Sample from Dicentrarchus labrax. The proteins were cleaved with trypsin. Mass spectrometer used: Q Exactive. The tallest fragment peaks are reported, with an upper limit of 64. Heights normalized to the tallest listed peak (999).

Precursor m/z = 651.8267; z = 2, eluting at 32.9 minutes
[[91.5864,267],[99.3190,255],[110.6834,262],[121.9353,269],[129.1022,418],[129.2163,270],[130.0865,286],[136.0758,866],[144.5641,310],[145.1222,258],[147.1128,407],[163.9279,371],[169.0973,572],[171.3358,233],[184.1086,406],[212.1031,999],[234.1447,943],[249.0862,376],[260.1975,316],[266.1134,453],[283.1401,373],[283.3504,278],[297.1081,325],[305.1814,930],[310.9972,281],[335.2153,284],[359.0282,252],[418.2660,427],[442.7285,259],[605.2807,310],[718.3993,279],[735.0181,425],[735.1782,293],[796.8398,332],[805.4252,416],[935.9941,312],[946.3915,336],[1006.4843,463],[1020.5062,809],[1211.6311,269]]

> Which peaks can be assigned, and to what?
b2 (212.1031), y2 (234.1447), y3 (305.1814), y9 (1020.5062), b3-NH3 (266.1134), y4 (418.2660), y1-H2O (129.1022), y7 (805.4252), y1 (147.1128), a2 (184.1086), b3 (283.1401), y1-NH3 (130.0865)

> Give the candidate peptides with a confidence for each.
  NPANTNC(cam)LIASK: 99%

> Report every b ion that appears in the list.
b2 and b3.

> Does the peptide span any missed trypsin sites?
No missed cleavages.

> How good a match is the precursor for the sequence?
Since the calculated m/z is 651.8272, the error works out to -0.7 ppm.

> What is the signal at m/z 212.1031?
The ion b2 accounts for m/z 212.1031: the first 2 residues (NP), charge 1+.